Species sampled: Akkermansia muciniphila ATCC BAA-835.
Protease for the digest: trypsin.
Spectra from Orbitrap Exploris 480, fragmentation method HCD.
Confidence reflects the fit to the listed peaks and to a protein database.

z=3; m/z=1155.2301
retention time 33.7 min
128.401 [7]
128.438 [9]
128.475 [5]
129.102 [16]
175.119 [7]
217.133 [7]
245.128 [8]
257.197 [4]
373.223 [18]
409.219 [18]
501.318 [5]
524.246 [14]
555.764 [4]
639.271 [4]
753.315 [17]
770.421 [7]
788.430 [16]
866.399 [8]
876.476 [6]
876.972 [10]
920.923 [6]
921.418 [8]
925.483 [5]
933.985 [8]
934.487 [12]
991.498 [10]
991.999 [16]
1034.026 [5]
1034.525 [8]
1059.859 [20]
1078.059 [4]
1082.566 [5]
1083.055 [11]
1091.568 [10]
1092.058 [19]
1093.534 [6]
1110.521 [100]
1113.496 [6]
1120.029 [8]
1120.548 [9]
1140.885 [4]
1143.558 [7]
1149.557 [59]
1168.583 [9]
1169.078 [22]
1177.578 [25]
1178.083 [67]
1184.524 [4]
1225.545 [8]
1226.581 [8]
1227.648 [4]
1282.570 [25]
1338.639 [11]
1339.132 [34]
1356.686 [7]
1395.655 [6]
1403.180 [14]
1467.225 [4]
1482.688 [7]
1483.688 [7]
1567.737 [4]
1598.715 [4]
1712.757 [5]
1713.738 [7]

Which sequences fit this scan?
EGTPFKKPIVEFSYKDDSLGDPFINDDYAR (very strong, 99%)

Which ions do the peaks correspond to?
y9 1110.521, b21(2+) iso1 1178.083, parent-NH3(3+) 1149.557, b21(2+) 1177.578, y11 1282.570, b21-H2O(2+) iso1 1169.078, y3 409.219, PFK internal 373.223, y6 753.315, b7 788.430, b17(2+) iso1 991.999, y4 524.246, b16(2+) iso1 934.487, b17(2+) 991.498, b15(2+) iso1 876.972, b21-H2O(2+) 1168.583, y7 866.399, PF internal 245.128, b16(2+) 933.985, y10 1225.545, y16(2+) iso1 921.418, y13 iso1 1483.688, y1 175.119, PF-CO internal 217.133, b7-H2O 770.421, y13 1482.688, y12 1395.655, y16(2+) 920.923, b15(2+) 876.476, PFKK internal 501.318, y5 639.271, y9(2+) 555.764, KK internal 257.197

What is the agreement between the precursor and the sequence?
The calculated m/z comes out at 1155.2279, for an error of +1.9 ppm.

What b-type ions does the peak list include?
b7, b15, b16, b17 and b21.

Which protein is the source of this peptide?
Phosphoribosylaminoimidazole-succinocarboxamide synthase (purC, B2UP00), residues 106 to 135.

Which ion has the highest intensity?
m/z 1110.521 = y9; the last 9 residues (PFINDDYAR), charge 1+.